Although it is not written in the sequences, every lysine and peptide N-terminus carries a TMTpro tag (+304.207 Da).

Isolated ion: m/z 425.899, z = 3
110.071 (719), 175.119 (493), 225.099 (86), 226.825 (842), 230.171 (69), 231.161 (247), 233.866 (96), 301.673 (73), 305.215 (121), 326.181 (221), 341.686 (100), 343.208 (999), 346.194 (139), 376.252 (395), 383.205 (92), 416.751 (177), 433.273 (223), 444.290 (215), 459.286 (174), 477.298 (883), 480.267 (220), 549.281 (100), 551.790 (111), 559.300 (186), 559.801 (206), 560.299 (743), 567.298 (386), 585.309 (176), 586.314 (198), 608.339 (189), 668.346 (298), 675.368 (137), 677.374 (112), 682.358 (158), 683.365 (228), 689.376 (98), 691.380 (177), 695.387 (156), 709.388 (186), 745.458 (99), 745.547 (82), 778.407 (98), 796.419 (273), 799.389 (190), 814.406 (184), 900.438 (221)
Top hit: ATMTSHPAR, 99%
Elemental formula: C47[13C]7H91N15[15N]2O16S; Monoisotopic mass: 1274.6726 Da; Explained intensity: 55%; Backbone bonds with an ion: 7 of 8; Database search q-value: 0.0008; Source protein: Permease of DMT superfamily (Bd2238, Q6MKY8); Protein positions: 232-240; Stretches of unproven order: P7-A8
Peak annotations:
imm. H	110.071
y1	175.119
int. SH	225.099
intact tag	305.215
y3-NH3	326.181
y3	343.208
b1	376.252
b2-H2O	459.286
b2	477.298
y4	480.267
y5	567.298
b3	608.339
y6	668.346
b4-H2O	691.380
b4	709.388
b5-H2O	778.407
b5	796.419
y7	799.389
y8	900.438

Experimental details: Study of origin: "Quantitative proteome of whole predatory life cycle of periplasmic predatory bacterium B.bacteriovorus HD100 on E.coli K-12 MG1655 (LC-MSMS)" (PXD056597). Source organism: Bdellovibrio bacteriovorus HD100. Experimental condition: strain: HD100 and K-12 MG1655; material: cell pellet; genotype: wild type; medium: Ca/HEPES buffer. Peptides were generated by digestion with trypsin. Spectra were acquired on Orbitrap Fusion Lumos.